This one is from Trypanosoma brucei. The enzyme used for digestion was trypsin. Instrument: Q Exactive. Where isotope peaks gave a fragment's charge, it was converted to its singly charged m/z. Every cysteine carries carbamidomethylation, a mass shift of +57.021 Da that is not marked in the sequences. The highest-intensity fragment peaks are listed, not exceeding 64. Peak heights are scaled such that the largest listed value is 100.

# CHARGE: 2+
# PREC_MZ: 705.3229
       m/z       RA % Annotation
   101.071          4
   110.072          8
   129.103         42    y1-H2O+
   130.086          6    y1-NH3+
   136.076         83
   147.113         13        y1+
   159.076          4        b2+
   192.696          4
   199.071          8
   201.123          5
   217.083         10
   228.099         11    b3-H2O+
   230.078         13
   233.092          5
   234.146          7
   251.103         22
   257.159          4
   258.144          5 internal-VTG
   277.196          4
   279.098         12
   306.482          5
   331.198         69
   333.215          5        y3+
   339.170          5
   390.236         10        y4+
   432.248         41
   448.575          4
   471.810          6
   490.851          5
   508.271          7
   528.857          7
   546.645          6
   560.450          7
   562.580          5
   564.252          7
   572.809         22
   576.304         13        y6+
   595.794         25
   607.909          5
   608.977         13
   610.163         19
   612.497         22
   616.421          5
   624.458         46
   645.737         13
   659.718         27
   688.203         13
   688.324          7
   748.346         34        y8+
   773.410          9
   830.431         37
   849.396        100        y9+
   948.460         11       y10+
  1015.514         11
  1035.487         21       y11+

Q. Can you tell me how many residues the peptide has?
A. 15 residues in total.

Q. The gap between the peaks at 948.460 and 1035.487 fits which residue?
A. Measured gap 87.027 versus residue mass 87.032: a match to serine (S).

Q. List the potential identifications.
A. {"ASSESVTGDADGSVK": "99%"}